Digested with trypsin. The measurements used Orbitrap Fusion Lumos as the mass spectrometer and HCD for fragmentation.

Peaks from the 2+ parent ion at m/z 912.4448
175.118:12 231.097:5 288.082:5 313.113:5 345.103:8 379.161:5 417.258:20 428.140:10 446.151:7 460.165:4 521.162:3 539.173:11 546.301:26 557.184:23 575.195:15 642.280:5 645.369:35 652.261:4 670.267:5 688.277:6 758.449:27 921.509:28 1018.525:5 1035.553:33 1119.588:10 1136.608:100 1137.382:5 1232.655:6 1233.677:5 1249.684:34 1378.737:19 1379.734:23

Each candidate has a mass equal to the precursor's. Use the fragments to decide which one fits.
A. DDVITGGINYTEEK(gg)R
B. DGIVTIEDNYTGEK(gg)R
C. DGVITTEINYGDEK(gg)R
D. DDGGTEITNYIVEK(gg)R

D fits best.

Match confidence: 99%
Peak identities: 175.118 [y1]; 417.258 [y2]; 546.301 [y3]; 645.369 [y4]; 758.449 [y5]; 921.509 [y6]; 1035.553 [y7]; 1136.608 [y8]; 1249.684 [y9]; 1378.737 [y10]; 288.082 [b3]; 345.103 [b4]; 446.151 [b5]; 575.195 [b6]; 688.277 [b7]; 1018.525 [y7-NH3]; 1119.588 [y8-NH3]; 1232.655 [y9-NH3]; 428.140 [b5-H2O]; 557.184 [b6-H2O]; 670.267 [b7-H2O]; 231.097 [internal TE]; 379.161 [internal TNY]; 1379.734 [y10 isotope]